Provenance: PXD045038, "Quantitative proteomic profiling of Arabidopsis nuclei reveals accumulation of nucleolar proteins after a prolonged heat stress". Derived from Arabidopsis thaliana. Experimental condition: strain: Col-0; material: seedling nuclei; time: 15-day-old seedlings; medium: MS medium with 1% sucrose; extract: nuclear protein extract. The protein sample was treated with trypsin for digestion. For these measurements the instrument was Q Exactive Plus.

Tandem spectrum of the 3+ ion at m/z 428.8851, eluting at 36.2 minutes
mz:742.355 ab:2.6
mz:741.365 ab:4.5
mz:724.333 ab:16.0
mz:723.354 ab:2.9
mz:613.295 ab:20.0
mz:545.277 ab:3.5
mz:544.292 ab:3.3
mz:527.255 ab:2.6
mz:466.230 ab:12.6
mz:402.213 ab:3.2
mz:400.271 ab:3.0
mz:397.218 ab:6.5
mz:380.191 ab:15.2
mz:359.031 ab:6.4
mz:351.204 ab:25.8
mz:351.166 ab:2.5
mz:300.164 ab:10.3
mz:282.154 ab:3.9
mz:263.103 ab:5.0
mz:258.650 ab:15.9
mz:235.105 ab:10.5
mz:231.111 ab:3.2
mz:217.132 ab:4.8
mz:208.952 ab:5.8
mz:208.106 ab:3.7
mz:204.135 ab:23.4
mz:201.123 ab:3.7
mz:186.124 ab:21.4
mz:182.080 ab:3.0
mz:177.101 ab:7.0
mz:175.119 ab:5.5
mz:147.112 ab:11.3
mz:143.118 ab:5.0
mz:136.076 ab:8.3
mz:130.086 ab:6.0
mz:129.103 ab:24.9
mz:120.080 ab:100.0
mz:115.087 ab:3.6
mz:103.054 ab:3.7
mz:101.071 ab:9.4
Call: GKNPFQFDFGK (high, 99%)
Mods: none
Elemental formula: C61H85N15O16
Calculated monoisotopic mass: 1283.6299 Da
Precursor error: +2.8 ppm
Matched intensity: 76%
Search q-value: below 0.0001
Species: Arabidopsis thaliana
Residues the ladder does not order: G1-K2
Peak labels:
147.112 y1
204.135 y2
351.204 y3
466.230 y4
613.295 y5
741.365 y6
186.124 b2
300.164 b3
397.218 b4
544.292 b5
129.103 y1-18
130.086 y1-17
723.354 y6-18
724.333 y6-17
282.154 b3-18
380.191 b4-17
527.255 b5-17
263.103 FD internal
101.071 immonium Q
120.080 immonium F